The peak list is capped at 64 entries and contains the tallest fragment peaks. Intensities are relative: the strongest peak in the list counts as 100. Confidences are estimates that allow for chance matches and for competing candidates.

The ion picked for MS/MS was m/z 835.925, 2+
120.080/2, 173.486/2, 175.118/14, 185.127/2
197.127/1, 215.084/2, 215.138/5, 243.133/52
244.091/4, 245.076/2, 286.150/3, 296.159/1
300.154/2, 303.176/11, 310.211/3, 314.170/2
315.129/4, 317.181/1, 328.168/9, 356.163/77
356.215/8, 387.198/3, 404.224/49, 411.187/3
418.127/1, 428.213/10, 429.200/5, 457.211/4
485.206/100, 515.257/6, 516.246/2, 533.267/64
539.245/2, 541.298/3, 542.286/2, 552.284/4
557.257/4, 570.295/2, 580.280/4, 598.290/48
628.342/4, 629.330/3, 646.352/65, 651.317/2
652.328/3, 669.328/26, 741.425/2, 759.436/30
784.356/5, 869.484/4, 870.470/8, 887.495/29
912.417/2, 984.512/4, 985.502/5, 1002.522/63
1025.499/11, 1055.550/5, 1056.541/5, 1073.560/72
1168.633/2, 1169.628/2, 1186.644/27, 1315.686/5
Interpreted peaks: b4 at 485.21; b3 at 356.16; y9 at 1073.56; y5 at 646.35; y4 at 533.27; y8 at 1002.52; internal LE at 243.13; y3 at 404.22; b5 at 598.29; y6 at 759.44; y7 at 887.50; y10 at 1186.64; b6 at 669.33; y1 at 175.12; y2 at 303.18; b9 at 1025.50; internal LADQ at 428.21; a3 at 328.17; y7-NH3 at 870.47; internal LEL at 356.22; y4-H2O at 515.26; internal LE-CO at 215.14; b7 at 784.36; y9-NH3 at 1056.54; internal ELAD at 429.20; y8-NH3 at 985.50; y9-H2O at 1055.55; y11 at 1315.69; a4 at 457.21; internal DQ at 244.09; internal ADQ at 315.13; y8-H2O at 984.51; y7-H2O at 869.48; y5-H2O at 628.34; b5-H2O at 580.28; y2-NH3 at 286.15; y3-NH3 at 387.20; y5-NH3 at 629.33; y4-NH3 at 516.25; a5 at 570.30; internal LAD at 300.15; a2 at 215.08; b6-H2O at 651.32; b8 at 912.42; internal LA at 185.13; y10-H2O 13C at 1169.63; internal ELA at 314.17; y10-H2O at 1168.63; y6-H2O at 741.43; internal ELA-H2O at 296.16
Call: C(pyrocam)VLELADQILETQR (70%); anything else (30%)

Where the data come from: Biological source: Mus musculus. Cells lysed in 4% sodium deoxycholate, reduced with DTT, alkylated with iodoacetamide, trypsin digested overnight, SDC removed by TFA precipitation, desalted on Oasis HLB µElution plate; LC-MS/MS on Orbitrap Fusion Lumos. Protease: trypsin. Acquired on Orbitrap Fusion Lumos with HCD.